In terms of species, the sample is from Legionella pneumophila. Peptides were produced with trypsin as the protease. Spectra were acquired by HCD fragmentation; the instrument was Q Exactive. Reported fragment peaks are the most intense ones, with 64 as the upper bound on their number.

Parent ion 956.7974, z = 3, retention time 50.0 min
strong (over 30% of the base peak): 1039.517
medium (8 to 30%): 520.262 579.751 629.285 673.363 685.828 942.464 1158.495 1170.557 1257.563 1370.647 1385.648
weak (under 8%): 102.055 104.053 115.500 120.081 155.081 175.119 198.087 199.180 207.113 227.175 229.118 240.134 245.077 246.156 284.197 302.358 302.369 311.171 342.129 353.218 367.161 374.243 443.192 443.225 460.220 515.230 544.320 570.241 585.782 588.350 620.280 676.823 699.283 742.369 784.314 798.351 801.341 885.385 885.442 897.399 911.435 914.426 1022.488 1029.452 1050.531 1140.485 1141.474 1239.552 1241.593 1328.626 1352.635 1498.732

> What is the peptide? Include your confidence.
QPFSPDELDEVIIGSAMPGPDEANIAR, high, 99%

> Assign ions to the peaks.
ion	m/z
Imm-E	102.055
Imm-M	104.053
Imm-F	120.081
internal PG	155.081
y1	175.119
internal II-CO	199.180
internal II	227.175
internal LD	229.118
internal DE	245.077
y2	246.156
internal IIG	284.197
internal PDE	342.129
internal PGPD	367.161
b4-NH3	443.192
y8^2+	443.225
b4	460.220
y10^2+	520.262
y5	544.320
internal PDELD	570.241
y11^2+	585.782
y6	673.363
internal PDELDE	699.283
b7-NH3	784.314
b7	801.341
y8	885.442
b8-NH3	897.399
b8	914.426
y9	942.464
y10-NH3	1022.488
b9	1029.452
y10	1039.517
b10-H2O	1140.485
b10-NH3	1141.474
b10	1158.495
y11	1170.557
b11-H2O	1239.552
y12	1241.593
b11	1257.563
y13	1328.626
b12-H2O	1352.635
b12	1370.647
y14	1385.648
y15	1498.732

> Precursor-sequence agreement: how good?
The deviation from the calculated m/z of 956.7955 is +2.0 ppm.